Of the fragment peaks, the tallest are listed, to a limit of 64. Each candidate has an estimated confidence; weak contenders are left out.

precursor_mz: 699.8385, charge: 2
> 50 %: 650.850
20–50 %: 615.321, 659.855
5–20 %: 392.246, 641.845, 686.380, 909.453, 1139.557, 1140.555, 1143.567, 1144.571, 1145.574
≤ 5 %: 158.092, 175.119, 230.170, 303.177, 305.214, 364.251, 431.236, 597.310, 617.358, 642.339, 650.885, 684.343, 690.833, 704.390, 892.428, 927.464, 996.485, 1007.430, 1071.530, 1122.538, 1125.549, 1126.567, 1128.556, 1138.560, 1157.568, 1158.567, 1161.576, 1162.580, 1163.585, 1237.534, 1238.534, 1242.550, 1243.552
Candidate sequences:
* (tmtpro)-SPQS(ph)PSQGAR: 95%
* (tmtpro)-SPQSPS(ph)QGAR: 5%
The doubt is over which residue is modified.
Modifications: a TMTpro tag on the N-terminus and phosphorylation on S4
Chemical formula: C48[13C]7H93N16[15N]2O22P
Theoretical neutral mass: 1397.6625 Da
Neutral mass: 1397.662 Da
Stretches of unproven order: P2-Q3, P5-S6, G8-A9
Interpreted peaks for the first candidate: {"175.119": "y1", "303.177": "y3", "431.236": "y4", "615.321": "y6", "1007.430": "y9", "392.246": "b1", "617.358": "b3", "158.092": "y1-NH3", "597.310": "y6-H2O", "684.343": "y7-H3PO4", "909.453": "y9-H3PO4", "686.380": "b4-H3PO4", "364.251": "a1", "650.850": "parent-H3PO4++", "690.833": "parent-H2O++", "305.214": "whole tag"}

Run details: Origin (species): Homo sapiens. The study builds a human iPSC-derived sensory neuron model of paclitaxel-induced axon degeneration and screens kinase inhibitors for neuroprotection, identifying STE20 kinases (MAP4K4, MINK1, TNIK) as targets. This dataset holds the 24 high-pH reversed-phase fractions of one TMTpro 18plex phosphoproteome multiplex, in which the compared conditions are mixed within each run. Proteolytic enzyme: trypsin. Instrument: Orbitrap Ascend (fragmentation by HCD).